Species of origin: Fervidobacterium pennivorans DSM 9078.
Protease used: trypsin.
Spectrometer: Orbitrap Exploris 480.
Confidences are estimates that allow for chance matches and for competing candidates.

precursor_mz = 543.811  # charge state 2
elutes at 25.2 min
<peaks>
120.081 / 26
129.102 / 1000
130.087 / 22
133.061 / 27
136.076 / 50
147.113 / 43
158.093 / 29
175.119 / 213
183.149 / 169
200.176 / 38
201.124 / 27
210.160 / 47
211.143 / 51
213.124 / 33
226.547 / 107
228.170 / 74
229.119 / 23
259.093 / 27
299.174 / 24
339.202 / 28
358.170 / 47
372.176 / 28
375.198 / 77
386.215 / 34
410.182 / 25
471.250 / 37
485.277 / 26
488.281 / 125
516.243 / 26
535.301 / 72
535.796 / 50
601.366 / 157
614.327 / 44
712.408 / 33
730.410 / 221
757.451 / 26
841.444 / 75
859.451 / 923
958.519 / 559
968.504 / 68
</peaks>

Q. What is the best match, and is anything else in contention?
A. KVEEIIAER (99%)

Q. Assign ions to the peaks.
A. 158.093 -> y1-NH3, 175.119 -> y1, 200.176 -> a2, 201.124 -> VE-CO internal, 210.160 -> b2-H2O, 211.143 -> b2-NH3, 228.170 -> b2, 229.119 -> VE internal, 259.093 -> EE internal, 339.202 -> b3-H2O, 358.170 -> y3-NH3, 372.176 -> EEI internal, 375.198 -> y3, 488.281 -> y4, 535.301 -> parent-NH3^2, 601.366 -> y5, 730.410 -> y6, 841.444 -> y7-H2O, 859.451 -> y7, 958.519 -> y8

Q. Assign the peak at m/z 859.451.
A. At m/z 859.451 the ion is y7, which denotes the last 7 residues (EEIIAER), charge 1+.